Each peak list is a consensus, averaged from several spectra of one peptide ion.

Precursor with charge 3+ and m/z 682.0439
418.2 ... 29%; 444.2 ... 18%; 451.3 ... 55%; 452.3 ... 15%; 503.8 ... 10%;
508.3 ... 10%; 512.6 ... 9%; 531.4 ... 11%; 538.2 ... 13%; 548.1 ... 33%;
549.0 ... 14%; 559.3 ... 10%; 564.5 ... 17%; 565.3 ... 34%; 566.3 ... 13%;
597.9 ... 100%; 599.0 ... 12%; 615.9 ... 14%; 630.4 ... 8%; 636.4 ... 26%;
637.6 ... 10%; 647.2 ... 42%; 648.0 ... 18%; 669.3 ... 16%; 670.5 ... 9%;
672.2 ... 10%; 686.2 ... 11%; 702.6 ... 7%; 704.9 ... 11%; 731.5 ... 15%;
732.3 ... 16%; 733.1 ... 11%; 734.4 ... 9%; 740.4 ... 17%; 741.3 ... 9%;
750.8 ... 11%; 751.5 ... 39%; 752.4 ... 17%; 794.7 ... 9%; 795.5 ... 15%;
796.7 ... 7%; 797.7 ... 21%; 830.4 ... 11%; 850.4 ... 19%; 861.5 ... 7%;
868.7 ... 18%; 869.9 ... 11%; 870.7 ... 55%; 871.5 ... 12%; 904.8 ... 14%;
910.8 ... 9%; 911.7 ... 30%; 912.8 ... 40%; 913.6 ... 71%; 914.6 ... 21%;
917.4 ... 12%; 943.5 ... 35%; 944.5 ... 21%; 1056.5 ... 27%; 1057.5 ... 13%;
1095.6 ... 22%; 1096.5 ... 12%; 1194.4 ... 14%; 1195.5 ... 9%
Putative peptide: [iTRAQ8plex]-IDNFTEAVVDANK[iTRAQ8plex] 99%
Chemical formula: C76[13C]14H146N22[15N]2O29 | Bond coverage: 7 of 12 | Source protein: Protein SGT1 homolog B (SGT1B, Q9SUT5) | Taxon: Arabidopsis thaliana
Assignments:
597.9 → b8++
451.3 → y1
647.2 → b9++
751.5 → y4
565.3 → y2
548.1 → b7++
418.2 → b1
636.4 → y3
1095.6 → b7
850.4 → y5
740.4 → b11++
752.4 → y4 isotope
452.3 → y1 isotope
566.3 → y2 isotope
1096.5 → b7 isotope
704.9 → b10++
637.6 → y3 isotope
734.4 → y4-NH3
630.4 → b3-NH3

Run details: Sample from Arabidopsis thaliana. These are CID spectra. The fragment scans are low resolution (about ±0.5 m/z).